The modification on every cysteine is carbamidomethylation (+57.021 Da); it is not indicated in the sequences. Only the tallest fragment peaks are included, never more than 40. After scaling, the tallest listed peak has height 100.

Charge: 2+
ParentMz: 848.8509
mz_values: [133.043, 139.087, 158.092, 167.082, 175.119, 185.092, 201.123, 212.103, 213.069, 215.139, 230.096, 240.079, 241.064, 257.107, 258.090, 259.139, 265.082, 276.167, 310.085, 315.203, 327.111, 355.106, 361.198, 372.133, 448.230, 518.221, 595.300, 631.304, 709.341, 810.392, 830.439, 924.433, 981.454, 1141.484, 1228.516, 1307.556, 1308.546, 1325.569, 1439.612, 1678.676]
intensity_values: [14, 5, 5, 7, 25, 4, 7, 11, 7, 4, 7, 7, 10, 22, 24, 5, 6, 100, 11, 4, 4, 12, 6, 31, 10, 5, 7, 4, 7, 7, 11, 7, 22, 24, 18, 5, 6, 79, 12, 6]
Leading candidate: CPNPSCGNTNFSWR
Match confidence: confident
Next best: none close
Modified residues: only the fixed ones | Elemental formula: C70H101N23O23S2 | Precursor error: -0.6 ppm | Intensity explained: 63% | Cleavages seen: 12 of 13 | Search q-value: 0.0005 | Residues whose order the peaks leave open: C1-P2
Peak assignments:
133.043	a1
158.092	y1-NH3
167.082	int(PS-H2O)
175.119	y1
185.092	int(PS)
212.103	int(PN)
230.096	a2
240.079	b2-H2O
258.090	b2
355.106	b3-NH3
361.198	y2
372.133	b3
448.230	y3
595.300	y4
709.341	y5
810.392	y6
924.433	y7
981.454	y8
1141.484	y9
1228.516	y10
1307.556	y11-H2O
1308.546	y11-NH3
1325.569	y11
1439.612	y12

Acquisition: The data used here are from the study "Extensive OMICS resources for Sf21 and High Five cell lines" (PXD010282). Species in the dataset: Spodoptera frugiperda and Trichoplusia ni. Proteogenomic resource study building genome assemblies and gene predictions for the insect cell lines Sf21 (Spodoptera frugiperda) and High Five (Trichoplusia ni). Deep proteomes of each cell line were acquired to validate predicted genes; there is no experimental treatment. Sample conditions: strain: Sf21; material: cells; extract: tryptic peptides, high pH reversed-phase prefractionated; method: MaxQuant Andromeda peak list, HCD FTMS. Digestion protease: trypsin. Note that fragments of known charge are reported as if singly charged.